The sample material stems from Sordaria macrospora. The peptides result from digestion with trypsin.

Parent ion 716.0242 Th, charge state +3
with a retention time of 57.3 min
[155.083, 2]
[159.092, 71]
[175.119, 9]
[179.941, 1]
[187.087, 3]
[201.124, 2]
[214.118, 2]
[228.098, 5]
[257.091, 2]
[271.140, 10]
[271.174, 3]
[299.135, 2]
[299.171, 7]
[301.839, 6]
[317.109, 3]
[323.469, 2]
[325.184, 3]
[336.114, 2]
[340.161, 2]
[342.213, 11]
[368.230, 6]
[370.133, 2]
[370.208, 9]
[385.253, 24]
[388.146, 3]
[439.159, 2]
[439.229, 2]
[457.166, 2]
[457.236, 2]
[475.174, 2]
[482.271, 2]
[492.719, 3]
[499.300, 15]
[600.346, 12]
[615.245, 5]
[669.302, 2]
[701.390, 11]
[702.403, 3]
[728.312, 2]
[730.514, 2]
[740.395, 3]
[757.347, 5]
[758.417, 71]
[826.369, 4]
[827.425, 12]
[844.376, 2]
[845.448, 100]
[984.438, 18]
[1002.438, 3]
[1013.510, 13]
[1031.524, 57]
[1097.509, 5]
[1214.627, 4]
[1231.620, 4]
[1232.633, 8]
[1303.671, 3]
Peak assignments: 845.45 [y8], 159.09 [imm. W], 758.42 [y7], 1031.52 [y9], 385.25 [y3], 984.44 [b13-H2O], 499.30 [y4], 1013.51 [y9-H2O], 600.35 [y5], 827.43 [y8-H2O], 701.39 [y6], 342.21 [a5], 271.14 [b4], 175.12 [y1], 370.21 [b5], 299.17 [int(AAGV)], 368.23 [y3-NH3], 1097.51 [b14-H2O], 757.35 [b10], 826.37 [b11-H2O], 1214.63 [y11-NH3], 1231.62 [y11], 325.18 [int(NPI)], 271.17 [y2-NH3], 1002.44 [b13], 317.11 [int(SGGD)], 740.40 [y7-H2O], 457.24 [b6], 214.12 [b3], 439.23 [b6-H2O], 844.38 [b11], 482.27 [y4-NH3], 201.12 [int(SL)]
Best candidate: AAAGVSGGDASASLWSGTTNPIR - 99%
PTMs: none | Elemental formula: C90H144N28O33 | Intensity explained: 89% | Bond coverage: 16 of 22 | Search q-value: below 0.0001 | Taxon: Sordaria macrospora | Precursor neutral mass: 2145.051 Da | Residues the ladder does not order: G7-A10, P21-I22